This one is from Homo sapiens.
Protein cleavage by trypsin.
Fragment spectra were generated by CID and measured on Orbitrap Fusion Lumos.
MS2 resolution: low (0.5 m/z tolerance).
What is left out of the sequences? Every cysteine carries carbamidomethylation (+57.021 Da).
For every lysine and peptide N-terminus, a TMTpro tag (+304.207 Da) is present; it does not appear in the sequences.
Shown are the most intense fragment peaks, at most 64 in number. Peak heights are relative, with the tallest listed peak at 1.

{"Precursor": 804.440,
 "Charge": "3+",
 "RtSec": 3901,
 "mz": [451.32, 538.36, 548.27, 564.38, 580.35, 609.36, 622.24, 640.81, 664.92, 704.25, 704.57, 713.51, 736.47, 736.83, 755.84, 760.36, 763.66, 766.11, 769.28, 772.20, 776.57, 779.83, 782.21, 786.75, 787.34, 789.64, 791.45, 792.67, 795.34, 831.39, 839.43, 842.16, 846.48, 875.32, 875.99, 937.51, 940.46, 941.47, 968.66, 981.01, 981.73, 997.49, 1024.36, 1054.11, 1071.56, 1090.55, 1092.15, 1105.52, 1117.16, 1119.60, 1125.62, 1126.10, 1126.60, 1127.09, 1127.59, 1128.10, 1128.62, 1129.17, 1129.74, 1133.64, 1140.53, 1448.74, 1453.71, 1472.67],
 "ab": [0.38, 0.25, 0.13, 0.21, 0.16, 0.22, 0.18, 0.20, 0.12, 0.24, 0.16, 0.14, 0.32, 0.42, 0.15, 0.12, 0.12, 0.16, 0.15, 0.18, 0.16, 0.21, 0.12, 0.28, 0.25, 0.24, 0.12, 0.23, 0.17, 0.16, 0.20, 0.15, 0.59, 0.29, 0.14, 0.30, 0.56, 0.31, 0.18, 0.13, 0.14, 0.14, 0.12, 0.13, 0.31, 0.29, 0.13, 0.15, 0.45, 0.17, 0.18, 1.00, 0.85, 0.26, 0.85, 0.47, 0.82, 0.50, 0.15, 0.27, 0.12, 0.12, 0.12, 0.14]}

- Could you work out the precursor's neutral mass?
  2410.298 Da [(m/z − 1.00728) × 3].

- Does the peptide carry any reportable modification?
  The answer is no.

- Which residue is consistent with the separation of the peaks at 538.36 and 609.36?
  The peaks are 71.00 apart, matching alanine (A) with residue mass 71.04.

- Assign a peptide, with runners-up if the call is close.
  LEDYDKAETEASK
Confidence in the match: firm

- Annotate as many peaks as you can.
  * 451.32 = y(1)
* 538.36 = y(2)
* 609.36 = y(3)
* 713.51 = b(7)-H2O++
* 736.83 = y(8)++
* 787.34 = b(8)++
* 839.43 = y(5)
* 937.51 = b(11)++
* 940.46 = b(5)
* 941.47 = b(5) M+1
* 968.66 = y(6)
* 981.01 = b(12)++
* 997.49 = y(12)++

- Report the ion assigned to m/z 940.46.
  m/z 940.46 is assigned as b(5), that is, the first 5 residues (LEDYD), charge 1+.

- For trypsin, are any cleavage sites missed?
  1 (after K6).